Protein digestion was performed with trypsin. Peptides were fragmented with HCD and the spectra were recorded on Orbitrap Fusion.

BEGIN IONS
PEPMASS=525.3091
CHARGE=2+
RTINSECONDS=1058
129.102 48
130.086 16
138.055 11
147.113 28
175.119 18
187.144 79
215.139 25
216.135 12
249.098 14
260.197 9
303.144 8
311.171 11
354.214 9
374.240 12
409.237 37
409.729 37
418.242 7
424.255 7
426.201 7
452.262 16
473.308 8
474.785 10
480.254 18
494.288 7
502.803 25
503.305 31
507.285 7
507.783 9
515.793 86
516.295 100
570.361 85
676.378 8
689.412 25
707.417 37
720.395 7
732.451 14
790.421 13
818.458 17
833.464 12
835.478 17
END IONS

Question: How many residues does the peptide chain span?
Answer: 9 amino acid residues.

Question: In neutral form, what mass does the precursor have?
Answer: Taking the proton mass 1.00728 off the m/z and then multiplying by 2 gives 1048.604 Da.

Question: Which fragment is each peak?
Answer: 129.102 y(1)-H2O, 130.086 y(1)-NH3, 147.113 y(1), 187.144 a(2), 215.139 b(2), 260.197 y(2), 311.171 int. PVN, 354.214 y(6)++, 374.240 y(3), 409.729 y(7)-NH3++, 418.242 y(7)++, 424.255 int. PVNI, 452.262 a(4), 473.308 y(4), 474.785 y(8)++, 480.254 b(4), 570.361 y(5), 676.378 b(6), 707.417 y(6), 790.421 b(7), 818.458 y(7)-NH3, 835.478 y(7)

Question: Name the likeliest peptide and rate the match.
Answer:
- TIQHPVNIK	almost certain

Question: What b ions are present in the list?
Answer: b2, b4, b6 and b7.